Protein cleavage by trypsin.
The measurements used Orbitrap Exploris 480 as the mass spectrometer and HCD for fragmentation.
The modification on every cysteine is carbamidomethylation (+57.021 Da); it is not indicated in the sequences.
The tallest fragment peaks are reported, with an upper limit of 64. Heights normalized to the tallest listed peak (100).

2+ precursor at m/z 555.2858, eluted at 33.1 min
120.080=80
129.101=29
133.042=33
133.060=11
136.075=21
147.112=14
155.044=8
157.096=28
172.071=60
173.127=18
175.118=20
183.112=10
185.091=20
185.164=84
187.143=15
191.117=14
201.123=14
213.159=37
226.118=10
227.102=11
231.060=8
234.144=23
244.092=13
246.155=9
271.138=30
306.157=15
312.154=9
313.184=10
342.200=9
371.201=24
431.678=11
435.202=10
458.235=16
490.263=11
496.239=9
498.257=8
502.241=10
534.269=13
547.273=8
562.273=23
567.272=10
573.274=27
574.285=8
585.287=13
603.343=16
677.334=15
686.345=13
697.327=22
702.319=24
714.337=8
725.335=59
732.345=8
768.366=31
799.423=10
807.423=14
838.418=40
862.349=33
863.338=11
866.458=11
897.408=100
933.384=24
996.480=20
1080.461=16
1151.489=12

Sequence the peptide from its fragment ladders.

Precursor record: m/z 555.2858 | charge 2+ | neutral mass 1108.557 Da.

y series from the C-terminal end, starting value H2O + H+ (19.018):
y1 175.118: +156.100 = R
y2 306.157: +131.039 = M
y3 435.202: +129.045 = E
y4 534.269: +99.067 = V
y5 697.327: +163.058 = Y
y6 768.366: +71.039 = A
y7 897.408: +129.042 = E
y8 996.480: +99.072 = V
Last y ion to MH+: 113.08 = L/I

With a proton (1.007) as the starting point, the b ladder from the N-terminus reads:
b2 213.159: +212.152 = a mass that would fit L/I + V
b3 342.200: +129.041 = E

The peptide matched here is IVEAYVEMR; its mass is calculated as 1108.559 Da. Caveat: nothing in these steps tells L from I.

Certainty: 99%
Interpreted peaks: 136.075 immonium Y; 175.118 y1; 185.164 a2; 213.159 b2; 306.157 y2; 342.200 b3; 435.202 y3; 534.269 y4; 697.327 y5; 768.366 y6; 897.408 y7; 996.480 y8